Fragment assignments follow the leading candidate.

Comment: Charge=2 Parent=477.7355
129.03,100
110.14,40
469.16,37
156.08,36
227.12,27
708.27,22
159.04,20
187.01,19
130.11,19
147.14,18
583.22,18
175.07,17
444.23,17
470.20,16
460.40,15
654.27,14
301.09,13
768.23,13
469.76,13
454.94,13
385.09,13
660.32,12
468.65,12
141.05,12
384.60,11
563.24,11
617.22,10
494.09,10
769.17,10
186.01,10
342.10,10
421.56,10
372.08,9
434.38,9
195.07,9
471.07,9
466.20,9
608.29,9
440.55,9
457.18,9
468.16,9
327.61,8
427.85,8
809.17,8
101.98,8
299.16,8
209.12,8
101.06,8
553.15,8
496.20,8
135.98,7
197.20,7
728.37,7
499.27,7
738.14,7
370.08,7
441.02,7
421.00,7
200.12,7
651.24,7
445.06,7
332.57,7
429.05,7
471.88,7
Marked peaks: 156.08 = y1 +H, 227.12 = y2 +A, 342.10 = y3 +D, 470.20 = y4 +K, 583.22 = y5 +L, 654.27 = y6 +A, 327.61 = y6++, 768.23 = y7 +N, 187.01 = b2 +GE, 301.09 = b3 +N, 372.08 = b4 +A, 728.37 = b7 +LKD, 209.12 = y2-H2O, 468.16 = b5-NH3, 159.04 = a2, 457.18 = a5, 469.16 = parent-H2O++, 110.14 = Imm-H
Putative peptide: GENALKDAH
Reliability: 99%
Mods: none | Theoretical neutral mass: 953.4567 Da | Cleavages seen: 7 of 8 | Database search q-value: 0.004 | From protein: Keratin, type II cytoskeletal 4 (KRT4, P19013) | Location: 390-398 | Stretches of unproven order: G1-E2

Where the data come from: The sample analysed here came from Homo sapiens. Sample details: material: cervical cytology cells (ThinPrep liquid-based sample); method: Orbitrap Fusion Lumos, DDA. Protein digestion was performed with trypsin. Expect fragment mass errors of up to 0.5 m/z.